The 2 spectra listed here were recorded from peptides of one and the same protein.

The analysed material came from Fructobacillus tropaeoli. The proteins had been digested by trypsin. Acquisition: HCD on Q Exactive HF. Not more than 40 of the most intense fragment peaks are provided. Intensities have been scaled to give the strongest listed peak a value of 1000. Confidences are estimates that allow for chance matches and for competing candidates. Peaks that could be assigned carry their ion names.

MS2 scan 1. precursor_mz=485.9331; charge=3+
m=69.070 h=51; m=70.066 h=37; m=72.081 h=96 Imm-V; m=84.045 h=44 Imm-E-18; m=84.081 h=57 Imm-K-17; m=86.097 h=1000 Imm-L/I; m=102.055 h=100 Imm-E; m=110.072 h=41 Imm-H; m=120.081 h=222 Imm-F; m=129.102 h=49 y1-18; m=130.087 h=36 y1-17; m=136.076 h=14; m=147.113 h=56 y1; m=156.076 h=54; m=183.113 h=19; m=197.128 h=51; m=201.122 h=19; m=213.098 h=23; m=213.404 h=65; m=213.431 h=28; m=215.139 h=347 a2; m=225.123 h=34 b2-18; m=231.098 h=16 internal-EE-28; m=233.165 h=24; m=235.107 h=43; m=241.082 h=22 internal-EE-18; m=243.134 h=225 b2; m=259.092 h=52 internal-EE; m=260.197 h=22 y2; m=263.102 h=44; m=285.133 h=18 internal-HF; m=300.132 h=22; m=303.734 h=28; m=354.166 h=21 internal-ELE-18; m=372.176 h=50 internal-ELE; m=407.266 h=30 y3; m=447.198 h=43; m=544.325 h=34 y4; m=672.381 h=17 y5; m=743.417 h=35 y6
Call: IELEEVAQHFLK (98%)

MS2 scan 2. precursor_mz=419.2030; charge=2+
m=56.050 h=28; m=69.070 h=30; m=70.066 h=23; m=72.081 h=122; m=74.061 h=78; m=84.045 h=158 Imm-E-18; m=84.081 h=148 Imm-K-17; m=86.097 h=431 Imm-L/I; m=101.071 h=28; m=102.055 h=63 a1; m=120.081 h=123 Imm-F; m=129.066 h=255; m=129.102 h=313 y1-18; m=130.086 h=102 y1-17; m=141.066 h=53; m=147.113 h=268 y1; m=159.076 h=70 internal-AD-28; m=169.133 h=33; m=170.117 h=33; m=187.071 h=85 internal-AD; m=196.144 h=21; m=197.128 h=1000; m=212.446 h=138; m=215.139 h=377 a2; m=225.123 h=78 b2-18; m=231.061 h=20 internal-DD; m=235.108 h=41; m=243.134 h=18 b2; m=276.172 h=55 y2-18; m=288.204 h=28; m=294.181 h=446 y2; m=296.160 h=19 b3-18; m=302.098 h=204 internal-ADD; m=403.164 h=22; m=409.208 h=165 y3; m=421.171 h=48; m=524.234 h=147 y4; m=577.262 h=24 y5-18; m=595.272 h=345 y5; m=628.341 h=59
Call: EIADDFK (99%)

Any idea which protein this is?
D-alanine--D-alanyl carrier protein ligase (dltA, A0ABN9YRP7).

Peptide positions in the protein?
EIADDFK (220-226), IELEEVAQHFLK (411-422).

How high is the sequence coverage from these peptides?
Coverage = 19/509 residues = 4%.